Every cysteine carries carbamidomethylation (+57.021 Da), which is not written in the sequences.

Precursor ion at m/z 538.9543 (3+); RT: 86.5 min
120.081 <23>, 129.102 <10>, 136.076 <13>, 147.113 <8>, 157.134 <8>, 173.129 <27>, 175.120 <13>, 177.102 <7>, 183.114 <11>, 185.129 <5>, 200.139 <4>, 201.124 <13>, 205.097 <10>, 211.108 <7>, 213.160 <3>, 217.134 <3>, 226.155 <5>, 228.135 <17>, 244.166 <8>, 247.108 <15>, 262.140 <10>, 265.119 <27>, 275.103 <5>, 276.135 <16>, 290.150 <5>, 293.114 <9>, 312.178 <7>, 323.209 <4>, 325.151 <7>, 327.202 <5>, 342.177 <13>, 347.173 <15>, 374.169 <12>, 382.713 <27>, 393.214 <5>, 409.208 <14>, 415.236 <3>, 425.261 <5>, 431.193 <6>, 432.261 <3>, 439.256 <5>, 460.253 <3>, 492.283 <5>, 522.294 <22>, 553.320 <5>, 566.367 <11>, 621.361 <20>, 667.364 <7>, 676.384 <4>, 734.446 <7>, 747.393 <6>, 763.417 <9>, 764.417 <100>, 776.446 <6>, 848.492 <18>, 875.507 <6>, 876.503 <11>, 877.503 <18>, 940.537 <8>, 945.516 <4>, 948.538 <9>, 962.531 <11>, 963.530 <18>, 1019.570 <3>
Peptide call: EYVGFAALPNQLHR
Confidence in the match: confident, 99%
PTMs: none | Chemical formula: C74H111N21O20 | Theoretical neutral mass: 1613.8314 Da | Error: +6.0 ppm | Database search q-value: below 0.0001 | Source protein: Septin-1 (Septin1, P42209) | Measured neutral mass: 1613.841 Da | Order not fixed by the main ion series: E1-Y2, V3-F5
Labelled peaks:
764.417 y6
265.119 a2
382.713 y6^2
120.081 immonium F
877.503 y7
276.135 int GFA
347.173 int GFAA
175.120 y1
136.076 immonium Y
374.169 b3-18
205.097 int GF
293.114 b2
948.538 y8
157.134 int AL-28
667.364 y5
312.178 y2
177.102 int GF-28
747.393 y6-17
431.193 b4-18
185.129 int AL
290.150 int FAA
553.320 y4
439.256 y7^2
425.261 y3
275.103 b2-18
1019.570 y9
Probable co-eluting peptide: LNNLVLFDK [z=2] - y1 147.113, b2 228.135, y2 262.140, b3 342.177, y3 409.208, y4 522.294, y5 621.361, y6 734.446, y7 848.492, y8 962.531

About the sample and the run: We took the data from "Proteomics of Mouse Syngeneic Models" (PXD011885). Species of origin: Mus musculus. Sample conditions: strain: EL4; tumor type: T cell lymphoma; extract: membrane-enriched fraction. Protein digestion was performed with trypsin. The fragmentation method was HCD, and the measurements were made on Q Exactive.